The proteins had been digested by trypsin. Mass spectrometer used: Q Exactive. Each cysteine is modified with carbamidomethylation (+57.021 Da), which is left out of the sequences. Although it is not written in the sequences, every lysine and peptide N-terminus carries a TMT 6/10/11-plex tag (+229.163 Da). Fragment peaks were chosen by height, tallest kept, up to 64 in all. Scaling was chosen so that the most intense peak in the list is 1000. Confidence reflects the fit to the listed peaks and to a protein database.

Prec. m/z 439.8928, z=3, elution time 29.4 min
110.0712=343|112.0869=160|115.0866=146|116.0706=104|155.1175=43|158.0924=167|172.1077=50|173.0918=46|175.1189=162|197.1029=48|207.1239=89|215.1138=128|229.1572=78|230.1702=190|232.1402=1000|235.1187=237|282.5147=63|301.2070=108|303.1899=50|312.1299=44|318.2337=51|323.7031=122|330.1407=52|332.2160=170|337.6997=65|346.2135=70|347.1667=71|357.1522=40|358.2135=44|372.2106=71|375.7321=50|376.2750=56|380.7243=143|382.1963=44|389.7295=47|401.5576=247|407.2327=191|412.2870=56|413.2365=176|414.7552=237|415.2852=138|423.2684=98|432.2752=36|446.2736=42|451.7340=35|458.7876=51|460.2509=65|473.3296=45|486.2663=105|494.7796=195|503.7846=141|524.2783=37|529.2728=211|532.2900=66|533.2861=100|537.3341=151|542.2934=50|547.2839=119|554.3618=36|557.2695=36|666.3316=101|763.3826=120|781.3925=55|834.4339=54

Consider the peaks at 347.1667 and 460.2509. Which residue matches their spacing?
A gap of 113.0842 fits leucine or isoleucine (L/I), residue mass 113.0841.

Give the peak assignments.
175.1189 y1 +R; 232.1402 y2 +G; 347.1667 y3 +D; 460.2509 y4 +I; 301.2070 b1 +A; 229.1572 b2^2 +R; 554.3618 b3 +P; 346.2135 b4^2 +H; 158.0924 y1-NH3; 215.1138 y2-NH3; 330.1407 y3-NH3; 529.2728 y5-H3PO4; 666.3316 y6-H3PO4; 763.3826 y7-H3PO4; 382.1963 y7-H3PO4^2; 537.3341 b3-NH3; 337.6997 b4-NH3^2; 380.7243 b5-H3PO4^2; 494.7796 b7-H3PO4^2; 407.2327 precursor-H3PO4^3; 207.1239 internal-PH-CO; 235.1187 internal-PH; 110.0712 immonium H; 112.0869 immonium R-NH3; 230.1702 tag ion

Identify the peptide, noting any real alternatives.
  ARPHS[Phospho]IDGR, very high

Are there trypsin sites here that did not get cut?
No.